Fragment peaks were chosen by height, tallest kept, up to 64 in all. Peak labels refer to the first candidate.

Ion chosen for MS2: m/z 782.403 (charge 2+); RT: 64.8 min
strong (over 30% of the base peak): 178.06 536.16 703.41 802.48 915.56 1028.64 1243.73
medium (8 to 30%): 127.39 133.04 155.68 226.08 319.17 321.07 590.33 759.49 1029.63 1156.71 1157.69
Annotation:
  319.17 y3
  590.33 y5
  703.41 y6
  802.48 y7
  915.56 y8
  1028.64 y9
  1156.71 y11
  1243.73 y12
  321.07 b2
  536.16 b5
  133.04 a1
Peptide: C(cam)C(cam)SGAIIVLTK(ac)SGR, probability 0.99
Modified residues: carbamidomethylation on C1, carbamidomethylation on C2 and acetylation on K11 | Elemental formula: C64H114N20O21S2 | Theoretical neutral mass: 1562.7909 Da | Intensity explained: 77% | Protein's organism: Mus musculus

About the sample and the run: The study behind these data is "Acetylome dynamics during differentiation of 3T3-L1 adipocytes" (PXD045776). Sampled organism(s): Mus musculus. Sample conditions: strain: 3T3-L1; material: differentiating adipocyte cells; extract: acetyl-lysine peptide immunoaffinity enrichment. For digestion, trypsin was used. The mass spectrometer used for acquisition was Q Exactive HF.